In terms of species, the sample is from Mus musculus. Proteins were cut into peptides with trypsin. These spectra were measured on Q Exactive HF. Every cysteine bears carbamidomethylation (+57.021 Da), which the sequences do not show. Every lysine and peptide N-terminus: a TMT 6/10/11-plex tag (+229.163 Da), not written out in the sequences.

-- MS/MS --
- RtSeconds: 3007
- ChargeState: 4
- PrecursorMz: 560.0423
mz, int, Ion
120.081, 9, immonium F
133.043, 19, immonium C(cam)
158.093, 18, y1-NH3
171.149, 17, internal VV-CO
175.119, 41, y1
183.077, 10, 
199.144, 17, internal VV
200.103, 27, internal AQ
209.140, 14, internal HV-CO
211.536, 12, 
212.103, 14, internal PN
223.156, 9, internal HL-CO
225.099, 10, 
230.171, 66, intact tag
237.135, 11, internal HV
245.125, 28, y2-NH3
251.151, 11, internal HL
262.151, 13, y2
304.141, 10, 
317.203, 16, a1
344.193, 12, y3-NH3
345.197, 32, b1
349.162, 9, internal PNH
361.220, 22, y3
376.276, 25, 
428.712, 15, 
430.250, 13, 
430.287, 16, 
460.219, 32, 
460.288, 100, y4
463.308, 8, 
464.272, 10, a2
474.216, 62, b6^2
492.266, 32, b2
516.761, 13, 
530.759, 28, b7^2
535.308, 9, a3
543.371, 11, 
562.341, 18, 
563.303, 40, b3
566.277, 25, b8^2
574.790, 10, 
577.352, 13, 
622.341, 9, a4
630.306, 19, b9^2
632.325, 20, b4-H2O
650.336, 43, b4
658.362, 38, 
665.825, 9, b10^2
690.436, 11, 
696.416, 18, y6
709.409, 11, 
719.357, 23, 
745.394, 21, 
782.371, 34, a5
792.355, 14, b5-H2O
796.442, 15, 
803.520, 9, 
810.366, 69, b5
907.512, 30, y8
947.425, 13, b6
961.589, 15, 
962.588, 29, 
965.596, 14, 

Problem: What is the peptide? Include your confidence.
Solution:
  DFASCHLAQAPNHVVVSR	confident

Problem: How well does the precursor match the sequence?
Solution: m/z (calc) = 560.0416; error = +1.2 ppm.